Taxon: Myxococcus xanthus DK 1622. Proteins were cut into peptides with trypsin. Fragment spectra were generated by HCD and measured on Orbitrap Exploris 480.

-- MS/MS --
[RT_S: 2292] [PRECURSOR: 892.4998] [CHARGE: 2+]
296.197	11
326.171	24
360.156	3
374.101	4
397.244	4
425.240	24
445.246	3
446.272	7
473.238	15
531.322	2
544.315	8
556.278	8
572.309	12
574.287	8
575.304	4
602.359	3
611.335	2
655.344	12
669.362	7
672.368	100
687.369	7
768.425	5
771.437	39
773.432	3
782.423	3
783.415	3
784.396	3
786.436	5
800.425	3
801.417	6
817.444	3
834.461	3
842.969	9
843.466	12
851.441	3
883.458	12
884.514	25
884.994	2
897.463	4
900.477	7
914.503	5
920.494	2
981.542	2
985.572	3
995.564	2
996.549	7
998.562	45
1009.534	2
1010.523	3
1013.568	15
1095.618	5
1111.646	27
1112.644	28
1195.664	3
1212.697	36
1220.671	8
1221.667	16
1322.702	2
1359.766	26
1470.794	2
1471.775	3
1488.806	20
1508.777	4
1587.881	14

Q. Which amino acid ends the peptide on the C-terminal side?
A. Arginine, written R.

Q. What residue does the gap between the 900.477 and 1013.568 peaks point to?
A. Here the gap is 113.091, a match for leucine or isoleucine (L/I) with its residue mass of 113.084.

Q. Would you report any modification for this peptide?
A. Modifications to report: none.

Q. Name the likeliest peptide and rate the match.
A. VPVEFTLNLVPESLAR, confident

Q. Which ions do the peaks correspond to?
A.
  672.368 y6+
  998.562 y9+
  771.437 y7+
  1212.697 y11+
  1112.644 b10+
  1111.646 y10+
  1359.766 y12+
  884.514 y8+
  425.240 b4+
  326.171 internal-PVE
  1488.806 y13+
  473.238 internal-PVEF
  1013.568 b9+
  1587.881 y14+
  843.466 y15++ M+1
  572.309 b5+
  883.458 b8-NH3+
  655.344 b6-H2O+
  296.197 b3+
  842.969 y15++
  544.315 a5+
  574.287 internal-PVEFT
  687.369 internal-PVEFTL
  446.272 y4+
  996.549 b9-NH3+
  900.477 b8+
  786.436 b7+
  768.425 b7-H2O+
  1095.618 b10-NH3+
  397.244 a4+
  834.461 y15-NH3++
  985.572 a9+
  1195.664 y11-NH3+
  1471.775 y13-NH3+
  981.542 y9-NH3+
  995.564 b9-H2O+
  1470.794 y13-H2O+

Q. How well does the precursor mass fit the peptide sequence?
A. theoretical_mz=892.5013; error=-1.6 ppm.

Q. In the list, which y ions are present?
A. y4, y6, y7, y8, y9, y10, y11, y12, y13, y14 and y15.